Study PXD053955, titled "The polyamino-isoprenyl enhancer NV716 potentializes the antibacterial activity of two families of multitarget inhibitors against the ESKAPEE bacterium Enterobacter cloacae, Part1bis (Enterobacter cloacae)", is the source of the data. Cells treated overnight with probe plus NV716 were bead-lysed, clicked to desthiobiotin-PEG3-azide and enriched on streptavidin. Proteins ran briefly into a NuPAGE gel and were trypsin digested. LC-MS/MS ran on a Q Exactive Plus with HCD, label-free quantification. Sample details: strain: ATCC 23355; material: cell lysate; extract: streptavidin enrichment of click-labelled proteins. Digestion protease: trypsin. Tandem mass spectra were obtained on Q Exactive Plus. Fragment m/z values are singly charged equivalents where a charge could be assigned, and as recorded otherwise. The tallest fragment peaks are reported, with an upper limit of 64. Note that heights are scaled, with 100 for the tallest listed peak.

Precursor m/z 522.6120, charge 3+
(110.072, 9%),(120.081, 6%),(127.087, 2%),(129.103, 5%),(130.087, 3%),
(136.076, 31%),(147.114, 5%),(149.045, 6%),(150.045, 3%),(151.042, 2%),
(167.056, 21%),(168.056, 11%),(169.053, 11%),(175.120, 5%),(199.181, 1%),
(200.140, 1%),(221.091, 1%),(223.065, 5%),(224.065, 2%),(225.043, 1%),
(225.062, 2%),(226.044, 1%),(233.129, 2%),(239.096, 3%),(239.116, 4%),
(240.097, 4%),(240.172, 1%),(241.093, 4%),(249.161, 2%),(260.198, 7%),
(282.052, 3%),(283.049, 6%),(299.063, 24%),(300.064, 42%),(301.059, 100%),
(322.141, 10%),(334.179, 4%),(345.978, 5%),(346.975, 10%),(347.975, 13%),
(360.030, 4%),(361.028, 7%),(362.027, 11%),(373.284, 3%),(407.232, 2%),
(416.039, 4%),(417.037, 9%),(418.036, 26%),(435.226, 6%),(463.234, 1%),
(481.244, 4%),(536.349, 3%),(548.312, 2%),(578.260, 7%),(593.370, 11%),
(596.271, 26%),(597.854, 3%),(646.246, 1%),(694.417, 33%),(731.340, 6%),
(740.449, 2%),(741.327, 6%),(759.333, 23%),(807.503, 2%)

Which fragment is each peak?
110.072: Imm-H
129.103: y1-H2O+
130.087: y1-NH3+
136.076: Imm-Y
147.114: y1+
239.116: b2+
260.198: y2+
322.141: TGY internal
334.179: GYL internal
373.284: y3+
435.226: YITG internal
463.234: b4-H2O+
481.244: b4+
536.349: y4+
578.260: b5-H2O+
593.370: y5+
596.271: b5+
694.417: y6+
731.340: a6+
741.327: b6-H2O+
759.333: b6+
807.503: y7+

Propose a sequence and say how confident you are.
- HTEIDYITGYLLK, probability 0.99

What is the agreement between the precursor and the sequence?
The expected m/z is 522.6118, making the error +0.3 ppm.

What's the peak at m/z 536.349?
The ion y4+ gives the peak at m/z 536.349; it corresponds to the last 4 residues (YLLK), charge 1+.